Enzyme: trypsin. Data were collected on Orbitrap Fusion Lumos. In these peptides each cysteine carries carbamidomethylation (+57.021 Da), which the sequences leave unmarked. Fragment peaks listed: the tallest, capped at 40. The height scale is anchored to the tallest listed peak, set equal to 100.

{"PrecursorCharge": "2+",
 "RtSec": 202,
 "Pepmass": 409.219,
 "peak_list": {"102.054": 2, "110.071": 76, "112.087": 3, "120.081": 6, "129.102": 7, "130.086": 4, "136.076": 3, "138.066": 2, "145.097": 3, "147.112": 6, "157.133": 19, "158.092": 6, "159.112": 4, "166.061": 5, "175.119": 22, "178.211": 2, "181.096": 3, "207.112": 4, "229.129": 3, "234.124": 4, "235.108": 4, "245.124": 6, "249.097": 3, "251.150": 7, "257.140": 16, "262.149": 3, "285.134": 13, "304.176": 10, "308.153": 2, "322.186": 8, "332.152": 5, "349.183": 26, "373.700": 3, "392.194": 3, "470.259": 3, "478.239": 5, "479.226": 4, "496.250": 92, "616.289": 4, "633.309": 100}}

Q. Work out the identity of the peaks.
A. 175.12 y1, 262.15 y2, 349.18 y3, 496.25 y4, 633.31 y5, 373.70 y6(2+), 322.19 b3, 158.09 y1-17, 245.12 y2-17, 332.15 y3-17, 478.24 y4-18, 479.23 y4-17, 308.15 y5-18(2+), 304.18 b3-18, 157.13 a2, 207.11 int. FS-28, 235.11 int. FS, 251.15 int. LH, 257.14 int. HF-28, 285.13 int. HF, 110.07 imm. H, 112.09 imm. R-17, 120.08 imm. F

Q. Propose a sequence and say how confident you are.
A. ALHFSSR
ID confidence: 99%
Runners-up: none in contention